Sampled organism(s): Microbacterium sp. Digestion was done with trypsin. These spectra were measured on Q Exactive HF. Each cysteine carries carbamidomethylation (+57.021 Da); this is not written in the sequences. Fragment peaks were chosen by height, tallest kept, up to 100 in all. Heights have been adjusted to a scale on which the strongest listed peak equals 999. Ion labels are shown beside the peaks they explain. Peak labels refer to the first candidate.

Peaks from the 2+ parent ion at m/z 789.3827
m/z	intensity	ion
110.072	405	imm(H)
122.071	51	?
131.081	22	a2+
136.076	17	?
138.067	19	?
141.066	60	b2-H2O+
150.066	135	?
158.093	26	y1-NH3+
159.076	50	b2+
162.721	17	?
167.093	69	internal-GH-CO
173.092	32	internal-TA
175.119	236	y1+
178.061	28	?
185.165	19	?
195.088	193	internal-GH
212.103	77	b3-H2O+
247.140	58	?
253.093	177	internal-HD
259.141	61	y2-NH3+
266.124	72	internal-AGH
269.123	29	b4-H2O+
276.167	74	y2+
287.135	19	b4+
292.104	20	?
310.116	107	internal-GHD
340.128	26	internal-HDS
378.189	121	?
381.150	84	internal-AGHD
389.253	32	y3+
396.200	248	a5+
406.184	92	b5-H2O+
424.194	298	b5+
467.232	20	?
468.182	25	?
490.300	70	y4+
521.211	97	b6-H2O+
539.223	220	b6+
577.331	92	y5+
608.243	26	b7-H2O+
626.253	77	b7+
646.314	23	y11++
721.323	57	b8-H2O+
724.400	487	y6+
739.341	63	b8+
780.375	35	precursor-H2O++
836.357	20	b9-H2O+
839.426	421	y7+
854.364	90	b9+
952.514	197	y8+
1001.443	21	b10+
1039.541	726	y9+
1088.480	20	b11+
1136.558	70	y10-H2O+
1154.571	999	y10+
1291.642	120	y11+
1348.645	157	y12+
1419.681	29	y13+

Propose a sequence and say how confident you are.
GTAGHDSIDFSTLTR
Match confidence: 0.99

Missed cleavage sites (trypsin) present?
No missed cleavages.